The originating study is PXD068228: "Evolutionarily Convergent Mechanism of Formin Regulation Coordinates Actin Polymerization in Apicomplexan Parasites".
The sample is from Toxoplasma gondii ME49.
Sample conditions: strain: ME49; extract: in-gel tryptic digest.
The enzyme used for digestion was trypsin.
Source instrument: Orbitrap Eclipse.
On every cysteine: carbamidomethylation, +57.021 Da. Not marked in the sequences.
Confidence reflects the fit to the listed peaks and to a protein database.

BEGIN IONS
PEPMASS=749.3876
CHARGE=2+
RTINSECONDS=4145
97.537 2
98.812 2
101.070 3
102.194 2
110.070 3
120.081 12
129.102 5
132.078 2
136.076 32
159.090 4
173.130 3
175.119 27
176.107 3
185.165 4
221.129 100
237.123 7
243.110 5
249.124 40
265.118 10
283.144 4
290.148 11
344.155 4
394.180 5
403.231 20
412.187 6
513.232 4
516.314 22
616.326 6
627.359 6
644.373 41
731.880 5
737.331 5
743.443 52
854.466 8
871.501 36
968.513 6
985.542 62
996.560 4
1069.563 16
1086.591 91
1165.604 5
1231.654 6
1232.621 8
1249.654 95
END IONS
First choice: TFYTNQVQILDR [0.99]
Modified residues: none; Formula: C67H104N18O21; Theoretical neutral mass: 1496.7623 Da; Intensity explained: 93%; Bonds covered: 10 of 11; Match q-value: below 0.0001; Protein: Uncharacterized protein (TGME49_268830, S8F0X4); Species: Toxoplasma gondii; Order taken from the database: T1-F2
Peaks accounted for: 175.119 is y1, 290.148 is y2, 403.231 is y3, 516.314 is y4, 644.373 is y5, 743.443 is y6, 871.501 is y7, 985.542 is y8, 1086.591 is y9, 1249.654 is y10, 249.124 is b2, 412.187 is b3, 513.232 is b4, 854.466 is y7-NH3, 968.513 is y8-NH3, 1069.563 is y9-NH3, 1231.654 is y10-H2O, 1232.621 is y10-NH3, 616.326 is y10-H2O²⁺, 394.180 is b3-H2O, 737.331 is b6-H2O, 221.129 is a2, 237.123 is int. YT-CO, 243.110 is int. NQ, 265.118 is int. YT, 344.155 is int. TNQ, 101.070 is immonium Q, 120.081 is immonium F, 136.076 is immonium Y